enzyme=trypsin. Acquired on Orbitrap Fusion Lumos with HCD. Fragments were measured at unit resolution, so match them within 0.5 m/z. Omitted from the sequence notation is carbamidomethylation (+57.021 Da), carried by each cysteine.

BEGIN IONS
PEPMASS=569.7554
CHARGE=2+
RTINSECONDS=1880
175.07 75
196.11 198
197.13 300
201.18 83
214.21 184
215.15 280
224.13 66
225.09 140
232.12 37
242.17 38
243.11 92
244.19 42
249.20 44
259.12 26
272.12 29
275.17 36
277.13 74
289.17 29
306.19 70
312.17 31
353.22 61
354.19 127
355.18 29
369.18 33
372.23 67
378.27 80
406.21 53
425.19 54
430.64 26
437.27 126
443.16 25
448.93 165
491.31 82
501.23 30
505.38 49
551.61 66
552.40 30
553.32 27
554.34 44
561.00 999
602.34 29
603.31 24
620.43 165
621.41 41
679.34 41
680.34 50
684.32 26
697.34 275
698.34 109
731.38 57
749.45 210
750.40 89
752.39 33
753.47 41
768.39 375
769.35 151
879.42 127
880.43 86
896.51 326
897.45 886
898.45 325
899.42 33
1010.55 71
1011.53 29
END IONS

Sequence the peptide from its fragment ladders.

The precursor's neutral mass is 1137.496 Da, given m/z 569.7554 and charge 2+.

The y-ion series, read from the C-terminus, with a start of 19.018 (water plus a proton):
y1 175.07: +156.05 = R
y2 306.19: +131.12 = M
y3 437.27: +131.08 = M
y5 697.34: +260.07 = maybe E + M, or F + L/I, or L/I + M(+15.99), or P + Y; order not shown
y6 768.39: +71.05 = A
y7 897.45: +129.06 = E
y8 1010.55: +113.10 = L/I
MH+ minus the last y ion: 127.95 = K/Q

That gives (K/Q)LEA[gap 260.07]MMR; these steps do not settle the rest. I and L are not distinguished.

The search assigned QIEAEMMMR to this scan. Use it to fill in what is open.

- EM: calculated 260.083, observed 260.07
Total: 1137.498 Da calculated, 1137.496 Da from the precursor.

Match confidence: confident, 99%
Interpreted peaks:
mz,ion
175.07,y1
214.21,a2
224.13,b2-H2O
225.09,b2-NH3
242.17,b2
289.17,y2-NH3
306.19,y2
353.22,b3-H2O
354.19,b3-NH3
355.18,b3-NH3 iso1
425.19,b4-NH3
437.27,y3
554.34,b5-NH3
561.00,precursor-H2O²⁺
679.34,y5-H2O
680.34,y5-NH3
684.32,b6-H2O
697.34,y5
698.34,y5 iso1
768.39,y6
769.35,y6 iso1
879.42,y7-H2O
880.43,y7-H2O iso1
897.45,y7
898.45,y7 iso1
1010.55,y8
1011.53,y8 iso1